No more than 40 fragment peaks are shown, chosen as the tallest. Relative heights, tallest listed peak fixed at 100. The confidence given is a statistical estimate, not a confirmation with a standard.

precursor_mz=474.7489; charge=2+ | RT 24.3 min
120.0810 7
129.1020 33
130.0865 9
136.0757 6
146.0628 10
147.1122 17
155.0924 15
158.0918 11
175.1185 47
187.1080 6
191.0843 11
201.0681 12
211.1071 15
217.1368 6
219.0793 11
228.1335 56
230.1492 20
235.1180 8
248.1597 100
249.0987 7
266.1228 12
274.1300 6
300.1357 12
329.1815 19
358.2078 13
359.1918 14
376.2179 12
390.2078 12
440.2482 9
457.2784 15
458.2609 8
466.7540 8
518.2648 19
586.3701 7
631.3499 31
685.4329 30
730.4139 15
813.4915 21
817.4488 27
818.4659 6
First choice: MSVLQSQR, probability 0.99
Chemical formula: C38H69N13O13S; Monoisotopic mass: 947.4859 Da; Mass error: -2.7 ppm; Backbone bonds with an ion: 6 of 7; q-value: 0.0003; Observed mass: 947.483 Da
Fragment ions: 175.1185: y_1; 390.2078: y_3; 518.2648: y_4; 631.3499: y_5; 730.4139: y_6; 817.4488: y_7; 219.0793: b_2; 158.0918: y_1-NH3; 201.0681: b_2-H2O; 300.1357: b_3-H2O; 191.0843: a_2; 329.1815: LQS internal

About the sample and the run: The origin of the sample is Mus musculus. Experimental condition: material: male germ cells; fraction: fraction 4. enzyme=trypsin. Note that the data were acquired on Q Exactive HF with HCD fragmentation.